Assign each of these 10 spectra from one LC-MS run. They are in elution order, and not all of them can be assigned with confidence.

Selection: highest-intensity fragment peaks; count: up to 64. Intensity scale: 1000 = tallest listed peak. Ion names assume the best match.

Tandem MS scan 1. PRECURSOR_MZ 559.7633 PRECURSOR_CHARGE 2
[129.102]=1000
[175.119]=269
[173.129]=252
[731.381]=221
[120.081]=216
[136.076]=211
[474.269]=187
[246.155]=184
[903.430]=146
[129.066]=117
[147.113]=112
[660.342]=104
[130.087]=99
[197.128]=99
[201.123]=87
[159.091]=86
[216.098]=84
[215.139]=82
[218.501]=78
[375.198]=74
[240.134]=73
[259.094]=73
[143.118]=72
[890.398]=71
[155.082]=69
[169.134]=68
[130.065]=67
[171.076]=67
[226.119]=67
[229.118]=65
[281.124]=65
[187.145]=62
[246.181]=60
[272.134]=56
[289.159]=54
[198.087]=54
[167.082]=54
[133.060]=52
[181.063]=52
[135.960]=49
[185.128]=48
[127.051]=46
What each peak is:
ion	m/z
y1	175.119
y2	246.155
y3	375.198
y4	474.269
y5	660.342
y6	731.381
y8	903.430
b2	216.098
b2-H2O	198.087
imm(W)	159.091
Possible identities:
1. TNGDAWVEAR (99%)
Calculated mass: 1117.5152 Da | Cleavages seen: 7 of 9

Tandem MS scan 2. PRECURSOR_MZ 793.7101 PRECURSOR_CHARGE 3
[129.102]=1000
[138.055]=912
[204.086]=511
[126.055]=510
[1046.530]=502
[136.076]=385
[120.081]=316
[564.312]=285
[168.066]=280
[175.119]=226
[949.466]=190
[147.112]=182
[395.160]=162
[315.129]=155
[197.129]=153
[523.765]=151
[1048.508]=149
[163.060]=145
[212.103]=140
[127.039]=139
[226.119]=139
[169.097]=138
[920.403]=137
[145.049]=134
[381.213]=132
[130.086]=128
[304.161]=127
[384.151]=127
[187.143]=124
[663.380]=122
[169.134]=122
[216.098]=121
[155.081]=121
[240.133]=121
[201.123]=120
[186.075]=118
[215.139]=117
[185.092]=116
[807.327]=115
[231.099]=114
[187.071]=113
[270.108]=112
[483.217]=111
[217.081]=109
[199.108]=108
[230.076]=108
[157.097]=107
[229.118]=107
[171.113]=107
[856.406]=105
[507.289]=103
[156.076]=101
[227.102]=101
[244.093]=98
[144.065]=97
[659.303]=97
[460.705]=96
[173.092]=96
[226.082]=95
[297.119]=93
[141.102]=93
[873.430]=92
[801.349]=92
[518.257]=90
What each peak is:
ion	m/z
y1	147.112
y4	507.289
y5	564.312
y6	663.380
y9	949.466
y10	1046.530
y10^2	523.765
b6	807.327
b7	920.403
b7^2	460.705
y1-H2O	129.102
y1-NH3	130.086
b6-H2O^2	395.160
b7-CH4SO	856.406
internal PGD	270.108
internal QEG-H2O	297.119
internal QEG	315.129
internal PGDN	384.151
internal PGDNV	483.217
imm(F)	120.081
Possible identities:
1. EM[Oxidation]HHQQLQEGVPGDNVGFNVK (90%)
Calculated mass: 2378.1073 Da | Cleavages seen: 8 of 20

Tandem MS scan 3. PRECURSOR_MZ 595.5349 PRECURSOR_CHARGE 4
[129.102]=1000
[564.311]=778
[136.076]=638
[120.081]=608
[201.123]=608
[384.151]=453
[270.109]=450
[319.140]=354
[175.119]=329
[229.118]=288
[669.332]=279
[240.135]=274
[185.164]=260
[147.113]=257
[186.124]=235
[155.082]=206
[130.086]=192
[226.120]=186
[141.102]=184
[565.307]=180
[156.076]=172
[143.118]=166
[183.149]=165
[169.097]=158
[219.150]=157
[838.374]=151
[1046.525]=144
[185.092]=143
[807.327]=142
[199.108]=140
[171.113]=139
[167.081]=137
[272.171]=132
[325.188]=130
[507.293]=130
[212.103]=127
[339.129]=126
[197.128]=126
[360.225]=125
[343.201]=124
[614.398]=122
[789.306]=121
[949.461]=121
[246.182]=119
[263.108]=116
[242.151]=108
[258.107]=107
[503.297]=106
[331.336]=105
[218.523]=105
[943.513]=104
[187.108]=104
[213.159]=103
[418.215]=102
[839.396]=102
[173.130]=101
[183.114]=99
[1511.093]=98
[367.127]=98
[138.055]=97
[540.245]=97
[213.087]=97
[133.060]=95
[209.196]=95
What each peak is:
ion	m/z
y1	147.113
y2	246.182
y3	360.225
y4	507.293
y5	564.311
y9	949.461
y10	1046.525
b6	807.327
y1-H2O	129.102
y1-NH3	130.086
y3-NH3	343.201
b2-CH4SO	213.087
b6-H2O	789.306
internal PGD	270.109
internal GFN	319.140
internal PGDN	384.151
internal PGDNVG	540.245
imm(F)	120.081
Possible identities:
1. EM[Oxidation]HHQQLQEGVPGDNVGFNVK (90%)
Calculated mass: 2378.1073 Da | Cleavages seen: 8 of 20

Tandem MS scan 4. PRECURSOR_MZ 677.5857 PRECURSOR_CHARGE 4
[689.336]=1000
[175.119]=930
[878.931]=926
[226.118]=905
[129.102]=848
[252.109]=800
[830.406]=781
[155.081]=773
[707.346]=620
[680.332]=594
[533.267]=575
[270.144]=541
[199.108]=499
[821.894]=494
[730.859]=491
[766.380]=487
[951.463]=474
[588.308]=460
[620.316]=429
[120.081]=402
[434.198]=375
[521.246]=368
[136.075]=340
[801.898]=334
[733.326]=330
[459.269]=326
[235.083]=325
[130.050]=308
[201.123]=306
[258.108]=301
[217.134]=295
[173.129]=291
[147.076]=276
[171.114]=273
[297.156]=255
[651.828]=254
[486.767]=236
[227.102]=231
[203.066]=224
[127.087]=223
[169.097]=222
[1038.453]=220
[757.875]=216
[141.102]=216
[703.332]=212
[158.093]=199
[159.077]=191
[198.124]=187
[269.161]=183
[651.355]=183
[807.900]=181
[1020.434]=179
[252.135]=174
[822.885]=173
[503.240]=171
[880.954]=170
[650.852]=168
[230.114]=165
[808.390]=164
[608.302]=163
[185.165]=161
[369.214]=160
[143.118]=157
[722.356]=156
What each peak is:
ion	m/z
y1	175.119
y5	459.269
y6	588.308
y7	703.332
y9^2	486.767
y12^2	608.302
y13^2	651.828
y14^2	680.332
y15^2	730.859
y16^2	766.380
y17^2	801.898
y18^2	830.406
y19^2	878.931
b2	252.109
b5	521.246
b6	620.316
b7	707.346
b9	951.463
y1-NH3	158.093
y15-NH3^2	722.356
y16-NH3^2	757.875
y18-NH3^2	821.894
b2-NH3	235.083
b5-H2O	503.240
b7-H2O	689.336
internal PG-CO	127.087
internal AV-CO	143.118
internal PG	155.081
internal TG	159.077
internal AV	171.114
internal PT	199.108
internal PGA	226.118
internal ATG	230.114
internal PTA-H2O	252.135
internal EGA	258.108
internal PTA	270.144
internal PGAA	297.156
internal PTAV	369.214
imm(F)	120.081
Possible identities:
1. NHPTAVSPFPGAATGSGGEIRDEGAVGR (99%)
Calculated mass: 2706.3110 Da | Cleavages seen: 17 of 27

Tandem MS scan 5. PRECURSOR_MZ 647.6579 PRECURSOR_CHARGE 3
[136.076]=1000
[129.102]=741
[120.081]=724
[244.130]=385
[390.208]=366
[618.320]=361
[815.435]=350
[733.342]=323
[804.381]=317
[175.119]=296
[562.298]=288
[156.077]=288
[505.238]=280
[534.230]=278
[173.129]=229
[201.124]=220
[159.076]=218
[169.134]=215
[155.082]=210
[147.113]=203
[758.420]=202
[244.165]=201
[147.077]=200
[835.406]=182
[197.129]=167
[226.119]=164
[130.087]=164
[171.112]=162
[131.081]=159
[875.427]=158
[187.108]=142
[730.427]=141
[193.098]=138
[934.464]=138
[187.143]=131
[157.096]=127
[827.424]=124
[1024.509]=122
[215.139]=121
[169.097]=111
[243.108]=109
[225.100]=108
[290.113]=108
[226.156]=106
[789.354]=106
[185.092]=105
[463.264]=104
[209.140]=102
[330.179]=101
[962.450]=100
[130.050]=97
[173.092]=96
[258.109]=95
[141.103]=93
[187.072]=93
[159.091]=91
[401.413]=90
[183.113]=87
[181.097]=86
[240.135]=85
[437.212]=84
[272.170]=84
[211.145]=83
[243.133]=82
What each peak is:
ion	m/z
y1	175.119
y3	390.208
y4	505.238
y5	618.320
y6	733.342
y7	804.381
y8	875.427
y9	962.450
b4	562.298
b5^2	330.179
b6	758.420
b7	815.435
a6	730.427
internal AAD	258.109
imm(Y)	136.076
Possible identities:
1. YREIPVGYSAADIDTNR at M+1 (99%)
Calculated mass: 1938.9436 Da | Cleavages seen: 12 of 16

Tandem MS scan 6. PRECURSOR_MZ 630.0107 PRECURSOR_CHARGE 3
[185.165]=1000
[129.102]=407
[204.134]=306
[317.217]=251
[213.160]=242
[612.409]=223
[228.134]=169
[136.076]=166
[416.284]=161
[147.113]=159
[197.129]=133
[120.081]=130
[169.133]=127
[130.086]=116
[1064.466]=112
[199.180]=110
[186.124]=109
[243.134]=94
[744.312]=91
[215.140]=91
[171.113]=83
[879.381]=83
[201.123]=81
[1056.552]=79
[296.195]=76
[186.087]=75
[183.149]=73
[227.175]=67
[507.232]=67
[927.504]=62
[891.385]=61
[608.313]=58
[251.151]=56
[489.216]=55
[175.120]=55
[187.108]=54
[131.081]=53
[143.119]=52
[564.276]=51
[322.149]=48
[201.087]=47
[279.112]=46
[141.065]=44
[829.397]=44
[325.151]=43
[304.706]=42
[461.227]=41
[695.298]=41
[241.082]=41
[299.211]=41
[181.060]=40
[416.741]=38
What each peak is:
ion	m/z
y1	147.113
y2	204.134
y3	317.217
y4	416.284
y6	612.409
y9	927.504
y10	1056.552
b2	213.160
b8^2	416.741
y1-H2O	129.102
y1-NH3	130.086
y2-H2O	186.124
y2-NH3	187.108
a2	185.165
internal VA-CO	143.119
internal PV-CO	169.133
internal VA	171.113
internal AN	186.087
internal PV	197.129
internal EA	201.087
internal LE-CO	215.140
internal LE	243.134
internal HL	251.151
internal PVV	296.195
internal PSH	322.149
internal PSHLE	564.276
Possible identities:
1. LVANPSHLEAEDPVVLGK (90%)
Calculated mass: 1887.0102 Da | Cleavages seen: 8 of 17

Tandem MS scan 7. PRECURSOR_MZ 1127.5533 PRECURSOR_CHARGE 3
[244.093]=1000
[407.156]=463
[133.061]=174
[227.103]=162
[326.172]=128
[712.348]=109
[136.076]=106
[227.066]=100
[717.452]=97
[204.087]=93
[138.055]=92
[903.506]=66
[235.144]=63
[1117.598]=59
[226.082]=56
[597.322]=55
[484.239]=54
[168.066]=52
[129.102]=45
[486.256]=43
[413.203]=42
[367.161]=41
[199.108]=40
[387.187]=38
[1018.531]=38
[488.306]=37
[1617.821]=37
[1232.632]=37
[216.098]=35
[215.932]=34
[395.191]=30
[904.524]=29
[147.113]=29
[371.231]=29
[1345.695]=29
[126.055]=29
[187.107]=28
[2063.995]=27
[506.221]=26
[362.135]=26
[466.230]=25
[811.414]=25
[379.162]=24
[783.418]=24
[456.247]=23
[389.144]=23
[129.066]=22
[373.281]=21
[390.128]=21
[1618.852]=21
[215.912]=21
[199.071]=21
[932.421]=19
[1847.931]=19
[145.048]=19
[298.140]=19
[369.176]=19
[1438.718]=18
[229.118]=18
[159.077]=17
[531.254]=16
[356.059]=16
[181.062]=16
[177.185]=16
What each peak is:
ion	m/z
y1	147.113
y3	373.281
y4	488.306
y6	717.452
y8	903.506
y9	1018.531
y10	1117.598
y11	1232.632
y12	1345.695
y15	1617.821
y17	1847.931
b2	244.093
b3	407.156
b4	506.221
y1-H2O	129.102
b2-H2O	226.082
b2-NH3	227.066
b3-H2O	389.144
b3-NH3	390.128
a2	216.098
a3	379.162
internal SA	159.077
internal VS	187.107
internal PE-CO	199.108
internal PE	227.103
internal EV	229.118
internal VPE	326.172
internal EVSA	387.187
internal PEVS	413.203
internal PEVSA	484.239
internal PEVSAL	597.322
imm(Y)	136.076
Possible identities:
1. DQYVPEVSALDVSQTESGQLDVDADTKDLLK at M+2 (85%)
Calculated mass: 3377.6362 Da | Cleavages seen: 14 of 30

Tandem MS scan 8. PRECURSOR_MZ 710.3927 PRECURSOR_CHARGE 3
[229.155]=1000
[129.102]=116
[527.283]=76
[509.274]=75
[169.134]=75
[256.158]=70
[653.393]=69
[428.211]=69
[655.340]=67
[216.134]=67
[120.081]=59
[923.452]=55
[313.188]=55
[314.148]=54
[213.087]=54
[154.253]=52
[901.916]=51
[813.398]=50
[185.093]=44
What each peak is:
ion	m/z
y2	229.155
b2	213.087
b4	428.211
b5	527.283
b6	655.340
b5-H2O	509.274
a2	185.093
internal SK	216.134
internal PSK	313.188
internal PSKVQI	653.393
Possible identities:
1. DPSKVQIPVVGGHSGETIVPL (90%)
Calculated mass: 2128.1528 Da | Cleavages seen: 5 of 20

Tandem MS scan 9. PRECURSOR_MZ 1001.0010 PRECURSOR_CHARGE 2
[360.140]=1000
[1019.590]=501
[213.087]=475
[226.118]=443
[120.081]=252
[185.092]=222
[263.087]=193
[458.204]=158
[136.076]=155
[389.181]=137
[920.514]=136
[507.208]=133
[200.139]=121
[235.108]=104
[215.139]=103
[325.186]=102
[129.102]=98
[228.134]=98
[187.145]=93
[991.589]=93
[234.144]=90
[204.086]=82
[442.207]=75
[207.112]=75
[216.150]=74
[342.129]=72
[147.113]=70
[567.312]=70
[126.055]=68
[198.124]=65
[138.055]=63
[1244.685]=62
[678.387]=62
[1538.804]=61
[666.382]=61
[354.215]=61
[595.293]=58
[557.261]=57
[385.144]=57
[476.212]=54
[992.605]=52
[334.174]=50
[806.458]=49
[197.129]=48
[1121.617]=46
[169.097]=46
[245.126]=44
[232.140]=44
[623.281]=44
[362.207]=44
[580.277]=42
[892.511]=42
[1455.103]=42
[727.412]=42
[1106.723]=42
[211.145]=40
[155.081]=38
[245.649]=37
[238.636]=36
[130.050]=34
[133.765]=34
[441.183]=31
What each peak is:
ion	m/z
y2	263.087
y3	360.140
y4	507.208
b4	354.215
b7	678.387
b9	920.514
b10	1019.590
b12	1244.685
y1-H2O	130.050
y3-H2O	342.129
b2-NH3	169.097
a10	991.589
internal GPA	226.118
internal PLN	325.186
internal PQY	389.181
internal PQYS	476.212
internal PLNLE	567.312
internal PQYSF	623.281
internal PLNLEV	666.382
imm(F)	120.081
imm(Y)	136.076
Possible identities:
1. KGPAPLNLEVPQYSFPDE (90%)
Calculated mass: 1999.9891 Da | Cleavages seen: 8 of 17

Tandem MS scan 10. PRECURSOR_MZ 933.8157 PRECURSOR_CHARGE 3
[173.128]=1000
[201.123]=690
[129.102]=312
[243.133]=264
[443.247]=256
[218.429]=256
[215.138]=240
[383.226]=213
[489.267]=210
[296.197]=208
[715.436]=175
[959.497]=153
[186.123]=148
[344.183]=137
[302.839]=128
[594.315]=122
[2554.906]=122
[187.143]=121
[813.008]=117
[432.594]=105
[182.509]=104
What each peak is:
ion	m/z
y4	489.267
y6	715.436
y8	959.497
b2	201.123
y1-H2O	129.102
b4-H2O	383.226
a2	173.128
internal TL-CO	187.143
internal TL	215.138
internal LE	243.133
internal TLE	344.183
internal VTLE	443.247
Possible identities:
1. SIVTLEVKPWDDETNLDELLENVK (60%)

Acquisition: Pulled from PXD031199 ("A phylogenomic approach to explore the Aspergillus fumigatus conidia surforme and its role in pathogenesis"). Sample conditions: material: conidial surface peptides (trypsin shaving); medium: potato dextrose agar. Digested with trypsin. Acquisition instrument: Q Exactive HF.